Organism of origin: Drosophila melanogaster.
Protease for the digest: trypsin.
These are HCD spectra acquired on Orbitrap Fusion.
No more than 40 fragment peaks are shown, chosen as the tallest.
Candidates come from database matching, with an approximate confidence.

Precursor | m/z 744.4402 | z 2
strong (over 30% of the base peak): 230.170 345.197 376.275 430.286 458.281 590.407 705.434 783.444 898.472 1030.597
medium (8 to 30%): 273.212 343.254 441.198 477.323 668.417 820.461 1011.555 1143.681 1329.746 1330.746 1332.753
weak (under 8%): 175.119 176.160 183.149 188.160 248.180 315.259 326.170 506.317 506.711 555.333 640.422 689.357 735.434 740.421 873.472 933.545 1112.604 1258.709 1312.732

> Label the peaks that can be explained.
376.275 [y1], 477.323 [y2], 590.407 [y3], 705.434 [y4], 820.461 [y5], 933.545 [y6], 1030.597 [y7], 1143.681 [y8], 345.197 [b1], 458.281 [b2], 555.333 [b3], 668.417 [b4], 783.444 [b5], 898.472 [b6], 1011.555 [b7], 1112.604 [b8], 430.286 [a2], 640.422 [a4], 735.434 [precursor-H2O++], 326.170 [internal PLD], 441.198 [internal PLDD], 230.170 [intact tag]

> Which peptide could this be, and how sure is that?
[TMT6plex]-DLPLDDLTK[TMT6plex] - near certain, 99%

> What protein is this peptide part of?
LP07472p (SKI3, Q6NNB2), residues 378 to 386.

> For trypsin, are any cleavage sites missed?
No.